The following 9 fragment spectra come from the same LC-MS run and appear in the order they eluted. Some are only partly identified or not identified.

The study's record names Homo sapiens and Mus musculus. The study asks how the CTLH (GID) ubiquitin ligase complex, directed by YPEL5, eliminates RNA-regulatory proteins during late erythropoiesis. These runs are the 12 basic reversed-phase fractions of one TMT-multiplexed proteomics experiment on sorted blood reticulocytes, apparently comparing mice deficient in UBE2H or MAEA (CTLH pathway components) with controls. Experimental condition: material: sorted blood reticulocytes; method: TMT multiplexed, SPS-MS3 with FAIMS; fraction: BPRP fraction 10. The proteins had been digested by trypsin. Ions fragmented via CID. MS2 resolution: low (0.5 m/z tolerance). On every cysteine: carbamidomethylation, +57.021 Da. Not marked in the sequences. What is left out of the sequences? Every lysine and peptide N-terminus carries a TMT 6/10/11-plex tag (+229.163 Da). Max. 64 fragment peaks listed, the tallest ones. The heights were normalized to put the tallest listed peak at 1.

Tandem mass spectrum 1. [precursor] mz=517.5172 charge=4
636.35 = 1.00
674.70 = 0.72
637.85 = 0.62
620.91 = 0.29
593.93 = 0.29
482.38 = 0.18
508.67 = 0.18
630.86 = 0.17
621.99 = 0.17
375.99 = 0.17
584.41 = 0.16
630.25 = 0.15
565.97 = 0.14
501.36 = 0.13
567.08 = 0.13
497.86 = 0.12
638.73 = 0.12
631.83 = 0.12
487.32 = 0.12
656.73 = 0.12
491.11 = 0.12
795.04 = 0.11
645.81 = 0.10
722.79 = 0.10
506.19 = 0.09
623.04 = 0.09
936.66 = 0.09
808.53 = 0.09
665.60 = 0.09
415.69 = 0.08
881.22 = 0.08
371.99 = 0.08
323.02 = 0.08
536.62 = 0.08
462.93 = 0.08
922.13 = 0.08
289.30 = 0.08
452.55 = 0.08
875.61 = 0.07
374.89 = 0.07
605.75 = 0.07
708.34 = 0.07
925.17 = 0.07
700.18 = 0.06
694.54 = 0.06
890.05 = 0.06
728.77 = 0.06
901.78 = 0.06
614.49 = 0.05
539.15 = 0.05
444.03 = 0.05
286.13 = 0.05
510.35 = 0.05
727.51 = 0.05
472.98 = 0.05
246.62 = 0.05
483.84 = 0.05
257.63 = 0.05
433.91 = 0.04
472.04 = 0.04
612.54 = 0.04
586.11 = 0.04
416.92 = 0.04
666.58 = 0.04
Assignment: not identified

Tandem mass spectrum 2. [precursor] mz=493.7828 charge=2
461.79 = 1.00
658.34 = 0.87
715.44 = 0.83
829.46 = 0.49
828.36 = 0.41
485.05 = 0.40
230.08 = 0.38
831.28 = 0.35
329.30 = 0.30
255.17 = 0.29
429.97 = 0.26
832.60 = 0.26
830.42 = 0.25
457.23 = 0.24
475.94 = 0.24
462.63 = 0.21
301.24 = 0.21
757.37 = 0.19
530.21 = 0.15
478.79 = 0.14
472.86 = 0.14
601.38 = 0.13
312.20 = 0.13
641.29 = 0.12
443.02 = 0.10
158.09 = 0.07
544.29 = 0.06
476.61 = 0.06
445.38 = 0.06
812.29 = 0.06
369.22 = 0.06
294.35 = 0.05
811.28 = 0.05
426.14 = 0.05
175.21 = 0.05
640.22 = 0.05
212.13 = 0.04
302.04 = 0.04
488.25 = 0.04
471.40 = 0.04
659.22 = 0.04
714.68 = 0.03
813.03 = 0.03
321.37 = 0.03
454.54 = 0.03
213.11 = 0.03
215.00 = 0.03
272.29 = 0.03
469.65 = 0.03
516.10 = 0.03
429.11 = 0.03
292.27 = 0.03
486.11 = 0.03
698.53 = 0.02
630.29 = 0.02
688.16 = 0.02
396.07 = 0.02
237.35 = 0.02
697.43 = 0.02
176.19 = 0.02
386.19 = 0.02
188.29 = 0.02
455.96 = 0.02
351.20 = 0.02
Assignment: VQSGGGPR
Confidence: 0.99
Species: Mus musculus
Fragment ions:
ion	m/z
y1-NH3+	158.09
y1+	175.21
y2-NH3+	255.17
y2+	272.29
a1+	301.24
y3-NH3+	312.20
y3+ or b1+	329.30
y4-NH3+	369.22
y4+	386.19
y5-NH3+	426.14
y5+	443.02
b2+	457.23
parent-H2O++	485.05
y6+	530.21
b3+	544.29
b4+	601.38
b5-NH3+ or y7-NH3+	641.29
y7+	658.34
y7+ M+1	659.22
b6-H2O+	697.43
b6+	715.44

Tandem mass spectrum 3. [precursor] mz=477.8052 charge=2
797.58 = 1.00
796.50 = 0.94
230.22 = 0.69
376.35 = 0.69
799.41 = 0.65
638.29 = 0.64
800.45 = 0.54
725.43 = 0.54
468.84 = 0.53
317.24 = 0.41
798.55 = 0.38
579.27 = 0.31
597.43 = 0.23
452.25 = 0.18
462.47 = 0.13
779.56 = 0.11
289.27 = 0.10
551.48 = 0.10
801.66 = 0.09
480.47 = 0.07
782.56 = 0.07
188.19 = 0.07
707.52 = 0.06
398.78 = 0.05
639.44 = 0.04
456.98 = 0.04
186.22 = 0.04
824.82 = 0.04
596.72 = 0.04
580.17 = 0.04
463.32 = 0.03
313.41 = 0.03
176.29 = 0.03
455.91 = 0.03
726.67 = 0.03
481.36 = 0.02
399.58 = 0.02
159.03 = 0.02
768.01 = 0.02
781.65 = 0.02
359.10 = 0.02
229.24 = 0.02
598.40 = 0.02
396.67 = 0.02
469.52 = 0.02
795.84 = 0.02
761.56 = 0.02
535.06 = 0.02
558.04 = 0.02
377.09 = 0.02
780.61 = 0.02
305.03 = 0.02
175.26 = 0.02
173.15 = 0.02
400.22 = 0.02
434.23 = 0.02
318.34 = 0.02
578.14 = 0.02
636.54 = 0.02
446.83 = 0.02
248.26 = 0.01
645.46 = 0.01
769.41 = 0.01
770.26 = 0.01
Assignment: none found

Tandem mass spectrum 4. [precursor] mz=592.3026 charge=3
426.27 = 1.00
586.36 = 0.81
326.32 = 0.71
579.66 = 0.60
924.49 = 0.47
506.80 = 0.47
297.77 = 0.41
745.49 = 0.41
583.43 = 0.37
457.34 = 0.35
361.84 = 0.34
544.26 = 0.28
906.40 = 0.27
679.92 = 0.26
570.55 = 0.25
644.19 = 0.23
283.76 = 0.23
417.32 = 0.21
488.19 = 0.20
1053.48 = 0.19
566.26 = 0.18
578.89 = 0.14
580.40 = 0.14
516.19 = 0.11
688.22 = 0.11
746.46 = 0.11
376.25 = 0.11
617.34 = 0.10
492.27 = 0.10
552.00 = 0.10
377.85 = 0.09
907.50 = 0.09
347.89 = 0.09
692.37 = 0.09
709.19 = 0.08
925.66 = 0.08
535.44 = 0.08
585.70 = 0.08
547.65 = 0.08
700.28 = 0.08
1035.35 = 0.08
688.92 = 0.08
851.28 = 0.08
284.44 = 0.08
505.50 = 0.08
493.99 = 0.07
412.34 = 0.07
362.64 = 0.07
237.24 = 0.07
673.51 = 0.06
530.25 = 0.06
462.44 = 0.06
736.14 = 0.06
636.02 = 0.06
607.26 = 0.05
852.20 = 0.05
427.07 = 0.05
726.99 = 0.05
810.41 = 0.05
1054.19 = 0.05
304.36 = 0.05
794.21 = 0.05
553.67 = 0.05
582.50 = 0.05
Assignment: not identified

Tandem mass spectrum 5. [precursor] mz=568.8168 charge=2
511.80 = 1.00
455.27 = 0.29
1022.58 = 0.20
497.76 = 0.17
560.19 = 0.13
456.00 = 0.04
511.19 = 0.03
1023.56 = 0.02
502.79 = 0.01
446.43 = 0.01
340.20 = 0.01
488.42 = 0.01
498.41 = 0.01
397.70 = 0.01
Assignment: none found

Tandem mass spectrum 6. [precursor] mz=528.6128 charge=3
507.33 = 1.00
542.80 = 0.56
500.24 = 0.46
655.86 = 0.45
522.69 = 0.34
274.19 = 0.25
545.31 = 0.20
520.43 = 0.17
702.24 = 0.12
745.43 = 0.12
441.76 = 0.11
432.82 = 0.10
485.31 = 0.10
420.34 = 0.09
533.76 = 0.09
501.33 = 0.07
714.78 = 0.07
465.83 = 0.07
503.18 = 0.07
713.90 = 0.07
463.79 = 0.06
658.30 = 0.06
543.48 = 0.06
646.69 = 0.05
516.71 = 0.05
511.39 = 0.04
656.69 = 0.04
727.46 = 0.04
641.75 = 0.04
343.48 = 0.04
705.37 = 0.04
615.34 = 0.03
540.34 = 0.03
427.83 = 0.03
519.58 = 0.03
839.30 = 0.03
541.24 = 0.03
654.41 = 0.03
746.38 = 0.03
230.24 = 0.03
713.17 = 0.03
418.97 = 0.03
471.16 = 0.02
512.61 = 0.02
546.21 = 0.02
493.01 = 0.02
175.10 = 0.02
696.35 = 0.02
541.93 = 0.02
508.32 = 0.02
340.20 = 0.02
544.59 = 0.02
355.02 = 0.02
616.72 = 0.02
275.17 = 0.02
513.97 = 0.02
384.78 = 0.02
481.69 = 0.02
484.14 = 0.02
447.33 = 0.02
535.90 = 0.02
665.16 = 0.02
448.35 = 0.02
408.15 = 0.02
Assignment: LSDLSHSDPEVR
Confidence: 0.99
Species: Mus musculus
Fragment ions:
ion	m/z
y1+	175.10
y2+	274.19
y7++	420.34
b6-H2O++	432.82
b6++	441.76
y8++	463.79
b7++	485.31
y4+	500.24
y4+ M+1	501.33
y9++	520.43
parent-H2O+++	522.69
b8-H2O++	533.76
b8++	542.80
b3+	545.31
b3+ M+1	546.21
y5+	615.34
b10++	655.86
b4+	658.30
y6+	702.24
b11++	705.37
b5+	745.43
b5+ M+1	746.38
y7+	839.30

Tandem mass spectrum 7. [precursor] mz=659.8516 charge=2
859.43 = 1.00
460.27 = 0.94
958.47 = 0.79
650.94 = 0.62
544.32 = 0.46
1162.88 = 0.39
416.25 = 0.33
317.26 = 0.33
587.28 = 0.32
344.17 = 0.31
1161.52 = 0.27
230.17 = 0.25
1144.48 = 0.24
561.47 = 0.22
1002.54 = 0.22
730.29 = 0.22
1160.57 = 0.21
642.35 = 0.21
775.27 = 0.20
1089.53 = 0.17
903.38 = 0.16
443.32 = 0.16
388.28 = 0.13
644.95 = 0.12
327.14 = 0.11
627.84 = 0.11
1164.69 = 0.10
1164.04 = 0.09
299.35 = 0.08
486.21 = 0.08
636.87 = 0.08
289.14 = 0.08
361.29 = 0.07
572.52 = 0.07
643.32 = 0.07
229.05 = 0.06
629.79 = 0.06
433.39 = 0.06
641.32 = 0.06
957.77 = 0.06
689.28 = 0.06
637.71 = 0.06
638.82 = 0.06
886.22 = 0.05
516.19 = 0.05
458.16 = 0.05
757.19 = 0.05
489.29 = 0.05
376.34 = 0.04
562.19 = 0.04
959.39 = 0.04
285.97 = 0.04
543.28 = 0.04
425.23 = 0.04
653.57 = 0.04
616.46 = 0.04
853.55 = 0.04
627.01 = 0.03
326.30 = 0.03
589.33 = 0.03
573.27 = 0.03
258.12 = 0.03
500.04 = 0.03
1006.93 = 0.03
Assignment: SVQDAEVWR
Confidence: 0.95
Species: Mus musculus
Fragment ions:
ion	m/z
a1+	289.14
b1+	317.26
y2-NH3+	344.17
y2+	361.29
a2+	388.28
b2+	416.25
y3-NH3+ or y7-H2O++	443.32
y3+	460.27
b3+	544.32
y4+	589.33
b4-H2O+	641.32
b4-NH3+ or y5-H2O+	642.35
parent-H2O++	650.94
b5+	730.29
y6+	775.27
b6+	859.43
y7+	903.38
b7+	958.47
b7+ M+1	959.39
y8+	1002.54
b8+	1144.48

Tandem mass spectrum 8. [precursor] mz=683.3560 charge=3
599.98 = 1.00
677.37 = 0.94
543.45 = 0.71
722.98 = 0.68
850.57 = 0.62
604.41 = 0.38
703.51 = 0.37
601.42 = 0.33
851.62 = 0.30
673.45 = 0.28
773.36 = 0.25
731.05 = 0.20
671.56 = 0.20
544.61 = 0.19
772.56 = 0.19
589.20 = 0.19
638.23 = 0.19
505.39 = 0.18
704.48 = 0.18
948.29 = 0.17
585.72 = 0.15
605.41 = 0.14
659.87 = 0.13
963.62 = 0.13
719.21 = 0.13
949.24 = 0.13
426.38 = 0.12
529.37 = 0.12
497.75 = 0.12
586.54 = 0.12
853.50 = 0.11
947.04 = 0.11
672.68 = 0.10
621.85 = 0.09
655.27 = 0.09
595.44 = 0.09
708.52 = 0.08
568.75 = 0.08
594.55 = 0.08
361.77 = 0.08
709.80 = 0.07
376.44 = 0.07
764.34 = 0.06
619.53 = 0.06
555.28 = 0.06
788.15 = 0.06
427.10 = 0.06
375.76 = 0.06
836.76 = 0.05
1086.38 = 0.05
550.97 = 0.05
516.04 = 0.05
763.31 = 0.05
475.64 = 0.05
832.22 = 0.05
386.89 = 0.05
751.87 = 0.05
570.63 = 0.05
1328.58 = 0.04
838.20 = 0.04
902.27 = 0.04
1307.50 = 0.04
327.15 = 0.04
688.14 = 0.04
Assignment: DEDAAGCHLFVVEK
Confidence: 0.99
Species: Mus musculus
Fragment ions:
ion	m/z
y1+	376.44
y2+	505.39
b8++	543.45
y7++	550.97
y13+++	568.75
b3+	589.20
b9++	599.98
y3+	604.41
y3+ M+1	605.41
y8-H2O++	621.85
b10++	673.45
parent-H2O+++	677.37
y4+	703.51
y4+ M+1	704.48
b11++	722.98
b12++	772.56
b13++	836.76
y5+	850.57
y5+ M+1	851.62
b7+	948.29
b7+ M+1	949.24
y6+	963.62

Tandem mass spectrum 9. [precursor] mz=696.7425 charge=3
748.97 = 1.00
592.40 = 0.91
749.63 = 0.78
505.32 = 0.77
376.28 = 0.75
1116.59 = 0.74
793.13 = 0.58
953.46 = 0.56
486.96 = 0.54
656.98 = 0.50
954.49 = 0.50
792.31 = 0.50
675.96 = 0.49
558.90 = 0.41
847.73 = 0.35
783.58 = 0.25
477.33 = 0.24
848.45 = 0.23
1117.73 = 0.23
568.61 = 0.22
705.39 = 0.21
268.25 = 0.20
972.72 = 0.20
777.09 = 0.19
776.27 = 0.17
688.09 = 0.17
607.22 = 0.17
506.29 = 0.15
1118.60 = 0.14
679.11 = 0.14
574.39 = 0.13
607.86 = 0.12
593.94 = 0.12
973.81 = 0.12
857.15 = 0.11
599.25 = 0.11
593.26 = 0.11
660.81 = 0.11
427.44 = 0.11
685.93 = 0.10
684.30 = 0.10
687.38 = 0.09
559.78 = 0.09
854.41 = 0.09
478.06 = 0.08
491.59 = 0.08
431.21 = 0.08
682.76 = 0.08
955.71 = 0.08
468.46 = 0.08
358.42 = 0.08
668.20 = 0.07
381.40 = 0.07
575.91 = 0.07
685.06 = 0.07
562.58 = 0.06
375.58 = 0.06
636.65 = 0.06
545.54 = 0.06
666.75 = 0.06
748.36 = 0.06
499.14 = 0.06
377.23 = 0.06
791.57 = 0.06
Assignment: QLQSPAVYPVALSEK
Confidence: 0.99
Species: Mus musculus
Fragment ions:
ion	m/z
y1+	376.28
y1+ M+1	377.23
b7-H2O++	468.46
b7++	477.33
y7++	486.96
y2+	505.32
y2+ M+1	506.29
b8++	558.90
y8++	568.61
y3-H2O+	574.39
y3+	592.40
y3+ M+1	593.26
b9++	607.22
b10++	656.98
y4-H2O+	687.38
y4+	705.39
b12++	748.97
b13-H2O++ or b5+	783.58
b13++	792.31
b6+	854.41
b14++ or y14-H2O++	857.15
b7+	953.46
y7+	972.72
y7+ M+1	973.81
b8+	1116.59
b8+ M+1	1117.73